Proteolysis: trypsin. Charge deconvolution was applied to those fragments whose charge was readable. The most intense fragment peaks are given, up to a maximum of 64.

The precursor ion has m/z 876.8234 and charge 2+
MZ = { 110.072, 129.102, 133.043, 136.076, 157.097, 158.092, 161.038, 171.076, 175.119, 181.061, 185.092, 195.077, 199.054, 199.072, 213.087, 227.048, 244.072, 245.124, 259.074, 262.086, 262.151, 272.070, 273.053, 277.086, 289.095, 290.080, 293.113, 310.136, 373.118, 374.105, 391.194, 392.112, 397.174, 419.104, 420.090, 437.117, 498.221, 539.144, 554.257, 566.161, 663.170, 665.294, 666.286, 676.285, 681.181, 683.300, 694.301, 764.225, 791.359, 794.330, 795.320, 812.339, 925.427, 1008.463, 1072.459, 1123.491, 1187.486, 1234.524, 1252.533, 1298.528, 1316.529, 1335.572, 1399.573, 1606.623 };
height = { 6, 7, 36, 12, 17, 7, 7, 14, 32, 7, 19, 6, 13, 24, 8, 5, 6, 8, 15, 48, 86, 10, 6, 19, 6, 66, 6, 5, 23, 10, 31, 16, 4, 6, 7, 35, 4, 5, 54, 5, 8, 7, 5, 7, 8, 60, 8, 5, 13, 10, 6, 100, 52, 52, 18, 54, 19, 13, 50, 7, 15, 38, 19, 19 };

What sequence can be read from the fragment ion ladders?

The precursor's neutral mass is 1751.632 Da, given m/z 876.8234 and charge 2+.

y ladder, starting at 19.018 for water plus a proton, read from the C-terminus:
y1 175.119: +156.101 = R
y2 262.151: +87.032 = S
y3 391.194: +129.043 = E
y4 554.257: +163.063 = Y
y5 683.300: +129.043 = E
y6 812.339: +129.039 = E
y7 925.427: +113.088 = L/I
y8 1072.459: +147.032 = M(+15.99)
y9 1187.486: +115.027 = D
y10 1316.529: +129.043 = E
Taking the last y ion from MH+ leaves 436.11 = unidentified residues

For the b series, read from the N-terminus and start from a proton (1.007):
b2 290.080: +289.073 = maybe C(+57.02) + E; order not shown
b3 437.117: +147.037 = M(+15.99)
b4 566.161: +129.044 = E
b5 681.181: +115.020 = D

So far the sequence reads [289.073 Da]M[+15.9949]EDM[+15.9949]LEEYESR, with masses in place of the unread parts. Any L could be I.

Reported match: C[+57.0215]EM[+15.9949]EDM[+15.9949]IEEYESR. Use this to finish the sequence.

289.073 = C[+57.0215]E (calculated 289.073)
Its calculated mass is 1751.632 Da, and the precursor gives 1751.632.

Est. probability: 99%
Fragment assignments:
- 175.12: y1
- 262.15: y2
- 391.19: y3
- 554.26: y4
- 683.30: y5
- 812.34: y6
- 925.43: y7
- 1072.46: y8
- 1187.49: y9
- 1316.53: y10
- 290.08: b2
- 437.12: b3
- 566.16: b4
- 681.18: b5
- 158.09: y1-17
- 245.12: y2-17
- 665.29: y5-18
- 794.33: y6-18
- 795.32: y6-17
- 1008.46: y8-64
- 1123.49: y9-64
- 1252.53: y10-64
- 1298.53: y10-18
- 1399.57: y11-64
- 272.07: b2-18
- 373.12: b3-64
- 419.10: b3-18
- 663.17: b5-18
- 764.23: b6-64
- 133.04: a1
- 262.09: a2
- 259.07: int EM[+15.9949]-18
- 277.09: int EM[+15.9949]
- 293.11: int EY
- 392.11: int M[+15.9949]ED
- 539.14: int M[+15.9949]EDM[+15.9949]
- 136.08: Y immonium